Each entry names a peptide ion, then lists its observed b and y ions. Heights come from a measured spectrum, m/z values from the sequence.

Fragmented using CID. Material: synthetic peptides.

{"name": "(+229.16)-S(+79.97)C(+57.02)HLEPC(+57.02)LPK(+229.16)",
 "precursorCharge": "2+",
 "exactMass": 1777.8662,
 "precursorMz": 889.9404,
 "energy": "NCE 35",
 "x": [376.276, 397.169, 473.328, 586.413, 597.238, 694.258, 702.306, 746.443, 807.342, 843.496, 936.385, 972.539, 1085.623, 1193.468, 1222.682, 1306.552, 1382.712],
 "RelativeIntensity": [11, 2, 44, 4, 1, 3, 11, 2, 10, 100, 46, 13, 6, 2, 4, 12, 4],
 "annotation": ["y_1", "b_1", "y_2", "y_3", "b_7 2+", "b_3", "b_9 2+", "y_4", "b_4", "y_5", "b_5", "y_6", "y_7", "b_7", "y_8", "b_8", "y_9"]}

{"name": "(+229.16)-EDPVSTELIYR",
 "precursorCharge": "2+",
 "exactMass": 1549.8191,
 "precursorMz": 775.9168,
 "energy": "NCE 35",
 "x": [338.182, 359.213, 474.240, 564.350, 571.292, 670.361, 693.393, 757.393, 794.441, 881.473, 987.483, 1077.594, 1100.567, 1192.621, 1213.651, 1376.715],
 "RelativeIntensity": [1, 9, 79, 11, 2, 6, 2, 4, 2, 3, 10, 100, 7, 7, 6, 5],
 "annotation": ["y_2", "b_1", "b_2", "y_4", "b_3", "b_4", "y_5", "b_5", "y_6", "y_7", "b_7", "y_9", "b_8", "y_10", "b_9", "b_10"]}

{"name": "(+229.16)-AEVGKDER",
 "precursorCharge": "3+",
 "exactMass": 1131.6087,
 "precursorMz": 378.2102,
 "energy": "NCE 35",
 "x": [175.119, 274.145, 301.207, 302.656, 304.162, 352.190, 357.721, 415.234, 416.712, 419.188, 430.250, 479.756, 529.318, 547.283, 586.340, 604.305],
 "RelativeIntensity": [14, 4, 27, 18, 75, 73, 100, 88, 10, 20, 49, 6, 14, 4, 18, 10],
 "annotation": ["y_1", "y_4 2+", "b_1", "y_5 2+", "y_2", "y_6 2+", "b_5 2+", "b_6 2+", "y_7 2+", "y_3", "b_2", "b_7 2+", "b_3", "y_4", "b_4", "y_5"]}